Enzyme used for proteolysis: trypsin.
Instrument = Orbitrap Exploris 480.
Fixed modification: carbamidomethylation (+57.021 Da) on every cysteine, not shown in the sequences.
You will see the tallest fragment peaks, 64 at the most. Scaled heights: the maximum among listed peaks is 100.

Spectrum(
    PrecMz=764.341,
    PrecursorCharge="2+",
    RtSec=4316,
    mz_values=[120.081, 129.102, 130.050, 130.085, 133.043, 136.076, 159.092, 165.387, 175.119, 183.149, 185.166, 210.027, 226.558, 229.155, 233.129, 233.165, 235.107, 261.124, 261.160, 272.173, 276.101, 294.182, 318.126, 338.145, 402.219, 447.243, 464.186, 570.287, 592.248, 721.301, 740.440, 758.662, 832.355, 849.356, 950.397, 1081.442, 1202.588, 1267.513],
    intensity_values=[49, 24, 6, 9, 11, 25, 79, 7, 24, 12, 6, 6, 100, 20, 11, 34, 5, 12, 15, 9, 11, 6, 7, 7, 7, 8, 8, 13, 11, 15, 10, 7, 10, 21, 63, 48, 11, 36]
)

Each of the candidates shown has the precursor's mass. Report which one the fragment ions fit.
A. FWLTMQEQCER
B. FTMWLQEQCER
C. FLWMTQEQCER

C
Ion matches (b and y): 7 for A, 5 for B and 10 for C.

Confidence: firm
Interpreted peaks: 120.081 imm. F, 133.043 imm. C(cam), 159.092 imm. W, 175.119 y(1), 233.165 a(2), 261.160 b(2), 318.126 internal WM, 447.243 b(3), 464.186 y(3), 592.248 y(4), 721.301 y(5), 849.356 y(6), 950.397 y(7), 1081.442 y(8), 1267.513 y(9)